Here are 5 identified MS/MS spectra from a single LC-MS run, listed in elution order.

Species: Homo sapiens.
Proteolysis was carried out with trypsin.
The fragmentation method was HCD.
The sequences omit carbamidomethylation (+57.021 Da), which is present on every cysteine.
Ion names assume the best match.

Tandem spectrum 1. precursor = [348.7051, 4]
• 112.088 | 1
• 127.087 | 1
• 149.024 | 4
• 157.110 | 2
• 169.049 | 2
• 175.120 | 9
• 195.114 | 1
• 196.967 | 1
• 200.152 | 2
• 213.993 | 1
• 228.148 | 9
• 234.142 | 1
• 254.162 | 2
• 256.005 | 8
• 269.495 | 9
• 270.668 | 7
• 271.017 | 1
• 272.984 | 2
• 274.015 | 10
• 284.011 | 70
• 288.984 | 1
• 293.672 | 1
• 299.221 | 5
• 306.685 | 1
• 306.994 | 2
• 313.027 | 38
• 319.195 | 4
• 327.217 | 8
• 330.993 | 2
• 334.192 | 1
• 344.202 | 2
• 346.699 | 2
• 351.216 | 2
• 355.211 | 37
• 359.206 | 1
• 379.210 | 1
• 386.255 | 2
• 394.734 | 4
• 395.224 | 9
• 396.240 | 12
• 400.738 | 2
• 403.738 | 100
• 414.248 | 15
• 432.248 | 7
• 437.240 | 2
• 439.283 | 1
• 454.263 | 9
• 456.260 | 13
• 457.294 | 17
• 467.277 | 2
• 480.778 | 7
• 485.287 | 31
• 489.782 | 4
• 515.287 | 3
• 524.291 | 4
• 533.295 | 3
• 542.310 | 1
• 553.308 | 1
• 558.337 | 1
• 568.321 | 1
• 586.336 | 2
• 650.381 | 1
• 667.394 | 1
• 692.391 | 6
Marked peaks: {"y1 +R": 175.120, "y3 +PS": 359.206, "y4 +P": 456.260, "y5^2 +R": 306.685, "y6^2 +P": 355.211, "y7^2 +P": 403.738, "y7^3": 269.495, "y8^2 +T": 454.263, "y9^2 +A": 489.782, "y10^2 +S": 533.295, "b2 +RA": 228.148, "b3 +V": 327.217, "b4 +S": 414.248, "b5 +A": 485.287, "b6 +T": 586.336, "b6^2": 293.672, "y1-H2O": 157.110, "y6-NH3": 692.391, "y6-NH3^2": 346.699, "y7-H2O^2": 394.734, "y7-NH3^2": 395.224, "y9-H2O^2": 480.778, "y10-H2O^2": 524.291, "b4-H2O": 396.240, "b5-H2O": 467.277, "b5-H2O^2": 234.142, "b6-H2O": 568.321, "a2": 200.152, "a3": 299.221, "a4": 386.255, "a5": 457.294, "a6": 558.337, "prec-H2O^4": 344.202, "internal PP": 195.114, "internal PR": 254.162, "internal PPR": 351.216, "R-NH3 immonium": 112.088}
Interpretation: RAVSATPPRPPSR (almost certain, 99%)
Modifications: none
Theoretical neutral mass: 1390.7793 Da
Protein: Dual E2 ubiquitin-conjugating enzyme/E3 ubiquitin-protein ligase BIRC6 (BIRC6, Q9NR09)
Taxon: Homo sapiens
Neutral mass: 1390.791 Da
Order taken from the database: R1-A2, P11-S12

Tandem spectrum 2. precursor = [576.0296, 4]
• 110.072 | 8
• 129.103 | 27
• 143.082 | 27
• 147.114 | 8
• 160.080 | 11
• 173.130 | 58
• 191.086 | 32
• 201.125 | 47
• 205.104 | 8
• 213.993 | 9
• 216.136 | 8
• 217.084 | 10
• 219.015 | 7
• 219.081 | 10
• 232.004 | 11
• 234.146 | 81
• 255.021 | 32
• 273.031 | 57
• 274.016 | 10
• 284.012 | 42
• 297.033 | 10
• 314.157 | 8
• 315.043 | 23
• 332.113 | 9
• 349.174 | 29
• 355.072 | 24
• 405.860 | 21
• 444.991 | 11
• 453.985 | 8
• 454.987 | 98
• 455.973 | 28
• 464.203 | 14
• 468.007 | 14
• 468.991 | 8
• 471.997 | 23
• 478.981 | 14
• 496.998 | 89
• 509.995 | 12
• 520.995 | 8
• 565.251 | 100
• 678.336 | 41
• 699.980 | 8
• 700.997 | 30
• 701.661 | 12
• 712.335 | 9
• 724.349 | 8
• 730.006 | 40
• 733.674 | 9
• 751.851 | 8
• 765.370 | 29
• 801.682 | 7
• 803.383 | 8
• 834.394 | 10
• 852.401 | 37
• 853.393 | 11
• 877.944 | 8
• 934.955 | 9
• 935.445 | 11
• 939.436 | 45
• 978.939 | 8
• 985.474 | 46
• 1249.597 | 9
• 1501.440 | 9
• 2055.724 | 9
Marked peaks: {"y1 +K": 147.114, "y2 +S": 234.146, "y3 +D": 349.174, "y4 +D": 464.203, "y5 +T": 565.251, "y6 +L": 678.336, "y7 +S": 765.370, "y8 +S": 852.401, "y9 +S": 939.436, "y17^2": 934.955, "y18^2 +T": 985.474, "y19^3 +M": 700.997, "y20^3 +S": 730.006, "b2 +LS": 201.125, "b11": 1249.597, "y1-H2O": 129.103, "y2-H2O": 216.136, "y8-H2O": 834.394, "b3-H2O": 314.157, "b15-H2O^2": 803.383, "a2": 173.130, "internal SM-CO": 191.086, "internal TD": 217.084, "internal SM": 219.081, "internal TDD": 332.113}
Interpretation: LSMTDDSKKQDLSSSLTDDSK (almost certain, 99%)
Modifications: none
Theoretical neutral mass: 2300.0690 Da
Protein: Dual E2 ubiquitin-conjugating enzyme/E3 ubiquitin-protein ligase BIRC6 (BIRC6, Q9NR09)
Taxon: Homo sapiens
Neutral mass: 2300.089 Da
Order taken from the database: D5-D11

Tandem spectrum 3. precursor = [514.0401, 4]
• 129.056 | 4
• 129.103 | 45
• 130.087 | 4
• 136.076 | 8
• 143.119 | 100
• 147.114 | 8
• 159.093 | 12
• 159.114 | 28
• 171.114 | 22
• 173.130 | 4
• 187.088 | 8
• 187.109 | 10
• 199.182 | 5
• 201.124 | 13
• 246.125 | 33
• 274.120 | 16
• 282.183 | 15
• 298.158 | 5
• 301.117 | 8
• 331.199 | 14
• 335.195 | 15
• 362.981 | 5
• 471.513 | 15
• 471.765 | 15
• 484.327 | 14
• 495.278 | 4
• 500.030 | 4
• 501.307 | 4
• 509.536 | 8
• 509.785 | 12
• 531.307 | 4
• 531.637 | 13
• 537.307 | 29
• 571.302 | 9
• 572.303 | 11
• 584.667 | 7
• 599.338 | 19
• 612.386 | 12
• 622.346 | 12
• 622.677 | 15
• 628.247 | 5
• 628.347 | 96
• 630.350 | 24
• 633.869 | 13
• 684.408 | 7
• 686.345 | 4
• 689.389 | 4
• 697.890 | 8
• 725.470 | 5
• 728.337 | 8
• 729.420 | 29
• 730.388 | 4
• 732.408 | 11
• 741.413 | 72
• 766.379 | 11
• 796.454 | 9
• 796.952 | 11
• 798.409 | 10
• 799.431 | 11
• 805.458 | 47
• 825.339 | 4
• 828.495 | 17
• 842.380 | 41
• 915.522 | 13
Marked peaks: {"y1 +K": 147.114, "y3 +ST": 335.195, "y11^2": 633.869, "y12^2 +Q": 697.890, "y13^2 +S": 741.413, "y14^2 +K": 805.458, "y14^3": 537.307, "y15^3 +W": 599.338, "y16^3 +S": 628.347, "y16^4": 471.513, "b2 +GL": 171.114, "y1-H2O": 129.103, "y1-NH3": 130.087, "y3-H2O^2": 159.093, "y12-NH3^2": 689.389, "y13-H2O^2": 732.408, "y14-H2O^2": 796.454, "y14-NH3^2": 796.952, "b13-H2O^2": 730.388, "a2": 143.119, "prec-H2O^4": 509.536, "prec-NH3^4": 509.785, "internal LS-CO": 173.130, "internal LS": 201.124, "internal SW-CO": 246.125, "internal SW": 274.120, "Y immonium": 136.076, "y16^4 13C": 471.765}
Interpretation: GLSWKSQNGRLYSIKSTK (highly likely, 90%)
Modifications: none
Theoretical neutral mass: 2052.1116 Da
Protein: Angiopoietin-related protein 3 (ANGPTL3, Q9Y5C1)
Taxon: Homo sapiens
Neutral mass: 2052.131 Da
Order taken from the database: G1-L2, N8-K15, S16-T17

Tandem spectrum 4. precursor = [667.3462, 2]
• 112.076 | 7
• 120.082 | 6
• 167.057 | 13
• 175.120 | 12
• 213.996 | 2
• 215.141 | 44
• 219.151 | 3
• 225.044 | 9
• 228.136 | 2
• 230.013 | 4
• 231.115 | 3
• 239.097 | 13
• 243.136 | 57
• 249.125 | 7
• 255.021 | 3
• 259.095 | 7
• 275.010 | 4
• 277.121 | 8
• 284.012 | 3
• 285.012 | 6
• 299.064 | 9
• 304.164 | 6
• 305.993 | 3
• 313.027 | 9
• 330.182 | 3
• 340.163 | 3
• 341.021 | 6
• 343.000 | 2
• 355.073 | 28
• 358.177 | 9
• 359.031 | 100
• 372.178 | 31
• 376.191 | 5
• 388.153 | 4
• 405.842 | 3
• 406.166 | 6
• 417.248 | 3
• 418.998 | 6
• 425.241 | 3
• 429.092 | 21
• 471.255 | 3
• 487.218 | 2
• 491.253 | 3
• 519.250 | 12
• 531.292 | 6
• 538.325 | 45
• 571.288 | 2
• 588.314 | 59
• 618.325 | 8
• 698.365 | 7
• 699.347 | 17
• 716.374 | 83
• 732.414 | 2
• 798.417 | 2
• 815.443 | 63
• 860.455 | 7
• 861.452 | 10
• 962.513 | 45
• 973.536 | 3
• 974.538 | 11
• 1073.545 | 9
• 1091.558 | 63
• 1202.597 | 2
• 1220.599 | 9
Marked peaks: {"y1 +R": 175.120, "y2 +E": 304.164, "y3 +L": 417.248, "y4 +N": 531.292, "y5 +G": 588.314, "y6 +Q": 716.374, "y7 +V": 815.443, "y8 +F": 962.513, "y9 +E": 1091.558, "y10 +E": 1220.599, "b2 +LE": 243.136, "b3 +E": 372.178, "b4 +F": 519.250, "y5-NH3": 571.288, "y6-H2O": 698.365, "y6-NH3": 699.347, "y7-NH3": 798.417, "y9-H2O": 1073.545, "y10-H2O": 1202.597, "a2": 215.141, "a4": 491.253, "internal VQ": 228.136, "internal EF-CO": 249.125, "internal EE": 259.095, "internal EF": 277.121, "internal EFV-H2O": 358.177, "internal EFV": 376.191, "internal EEF-H2O": 388.153, "internal EEF": 406.166, "F immonium": 120.082}
Interpretation: LEEFVQGNLER (almost certain, 99%)
Modifications: none
Theoretical neutral mass: 1332.6674 Da
Protein: Coagulation factor IX (F9, P00740)
Taxon: Homo sapiens
Neutral mass: 1332.678 Da
Order taken from the database: none

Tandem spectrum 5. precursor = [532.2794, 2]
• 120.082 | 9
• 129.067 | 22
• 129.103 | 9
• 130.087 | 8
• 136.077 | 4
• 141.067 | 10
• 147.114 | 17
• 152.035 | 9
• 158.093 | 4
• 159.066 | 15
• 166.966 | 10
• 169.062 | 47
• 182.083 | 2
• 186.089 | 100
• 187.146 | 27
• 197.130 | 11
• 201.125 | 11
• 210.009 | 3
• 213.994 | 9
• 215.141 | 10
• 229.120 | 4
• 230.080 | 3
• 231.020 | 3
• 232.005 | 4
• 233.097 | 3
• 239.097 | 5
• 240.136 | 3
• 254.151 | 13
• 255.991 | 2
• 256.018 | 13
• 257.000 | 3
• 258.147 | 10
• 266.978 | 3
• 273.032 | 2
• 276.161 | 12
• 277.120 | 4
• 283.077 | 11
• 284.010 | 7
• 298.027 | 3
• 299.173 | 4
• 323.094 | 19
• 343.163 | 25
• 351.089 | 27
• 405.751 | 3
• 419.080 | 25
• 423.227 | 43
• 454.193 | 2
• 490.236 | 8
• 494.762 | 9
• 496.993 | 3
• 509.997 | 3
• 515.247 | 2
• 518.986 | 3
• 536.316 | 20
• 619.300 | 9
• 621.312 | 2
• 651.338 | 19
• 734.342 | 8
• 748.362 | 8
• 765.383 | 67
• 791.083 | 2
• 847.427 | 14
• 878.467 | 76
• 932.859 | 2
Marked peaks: {"y1 +K": 147.114, "y2 +Q[Deamidated]": 276.161, "y3 +F": 423.227, "y4 +I": 536.316, "y5 +D": 651.338, "y6 +N": 765.383, "y7 +I": 878.467, "b2 +GQ": 186.089, "b3 +I": 299.173, "y1-H2O": 129.103, "y1-NH3": 130.087, "y2-H2O": 258.147, "y6-NH3": 748.362, "y8-H2O^2": 494.762, "b2-NH3": 169.062, "a2": 158.093, "internal DI-CO": 201.125, "internal DI": 229.120, "internal ND": 230.080, "internal FQ[Deamidated]": 277.120, "internal IND": 343.163, "internal NDIF": 490.236, "F immonium": 120.082}
Interpretation: GQINDIFQ[Deamidated]K (almost certain, 99%)
Modifications: deamidation on Q8
Theoretical neutral mass: 1062.5346 Da
Protein: Angiopoietin-related protein 3 (ANGPTL3, Q9Y5C1)
Taxon: Homo sapiens
Neutral mass: 1062.544 Da
Order taken from the database: G1-Q2